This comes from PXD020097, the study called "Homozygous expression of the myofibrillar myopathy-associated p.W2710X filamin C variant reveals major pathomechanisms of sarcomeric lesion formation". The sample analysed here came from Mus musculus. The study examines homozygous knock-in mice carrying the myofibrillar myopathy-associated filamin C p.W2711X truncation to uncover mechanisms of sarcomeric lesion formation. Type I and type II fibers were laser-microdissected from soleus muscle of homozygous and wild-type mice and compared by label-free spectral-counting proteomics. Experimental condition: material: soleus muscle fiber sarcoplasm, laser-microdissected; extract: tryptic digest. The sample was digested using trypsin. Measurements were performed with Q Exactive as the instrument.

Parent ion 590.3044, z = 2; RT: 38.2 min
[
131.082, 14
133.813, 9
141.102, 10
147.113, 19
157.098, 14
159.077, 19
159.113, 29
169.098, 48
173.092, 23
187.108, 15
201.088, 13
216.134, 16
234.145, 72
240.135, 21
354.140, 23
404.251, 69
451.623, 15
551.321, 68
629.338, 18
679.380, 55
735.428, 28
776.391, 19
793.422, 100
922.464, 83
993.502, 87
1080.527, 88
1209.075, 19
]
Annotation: y1 +K 147.113 | y2 +S 234.145 | y4 +GI 404.251 | y5 +F 551.321 | y6 +Q 679.380 | y7 +N 793.422 | y8 +E 922.464 | y9 +A 993.502 | y10 +S 1080.527 | b2 +VS 187.108 | y2-H2O 216.134 | y7-NH3 776.391 | b2-H2O 169.098 | b3-H2O 240.135 | a2 159.113 | int SA-CO 131.082 | int SA 159.077 | int AE-CO 173.092 | int AE 201.088
Top hit: VSAENQFGISK
Assignment confidence: very strong
PTMs: none
Calculated mass: 1178.5932 Da
Precursor mass error: +0.9 ppm
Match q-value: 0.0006
From protein: Titin (Ttn, A2ASS6)
Protein positions: 32091-32101
Protein's organism: Mus musculus
Precursor neutral mass: 1178.594 Da